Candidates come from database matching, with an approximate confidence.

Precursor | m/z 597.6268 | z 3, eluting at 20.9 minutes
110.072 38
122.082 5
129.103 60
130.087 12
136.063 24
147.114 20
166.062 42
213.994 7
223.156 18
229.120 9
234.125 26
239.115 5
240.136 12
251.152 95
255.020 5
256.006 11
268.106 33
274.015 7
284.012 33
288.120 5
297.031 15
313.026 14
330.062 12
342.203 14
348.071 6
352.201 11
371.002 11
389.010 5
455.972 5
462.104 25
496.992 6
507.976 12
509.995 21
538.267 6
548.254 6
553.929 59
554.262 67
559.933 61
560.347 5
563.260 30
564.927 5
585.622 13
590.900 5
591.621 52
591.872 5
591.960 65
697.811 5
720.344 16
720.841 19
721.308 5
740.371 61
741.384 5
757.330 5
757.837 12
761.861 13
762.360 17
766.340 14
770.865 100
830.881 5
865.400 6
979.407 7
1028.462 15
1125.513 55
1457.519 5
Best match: IHTGEKPYVC[Carbamidomethyl]NKC[Carbamidomethyl]GK
How sure: 0.80
Close rivals: none
Precursor neutral mass: 1789.859 Da
Explained peaks: 770.865 y13++, 251.152 b2, 591.960 precursor-NH3+++, 559.933 y14+++, 129.103 y1-H2O, 1125.513 y9, 591.621 precursor-H2O+++, 110.072 H immonium, 563.260 y9++, 147.114 y1, 720.841 y12++ isotope, 223.156 a2, 762.360 y13-NH3++, 720.344 y12++, 1028.462 y8, 766.340 y6, 761.861 y13-H2O++, 130.087 y1-NH3, 352.201 b3, 865.400 y7, 538.267 b5, 239.115 int. HT, 288.120 int. TGE, 830.881 y14-NH3++

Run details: Organism: Homo sapiens. The protease here was trypsin. Acquired with HCD fragmentation.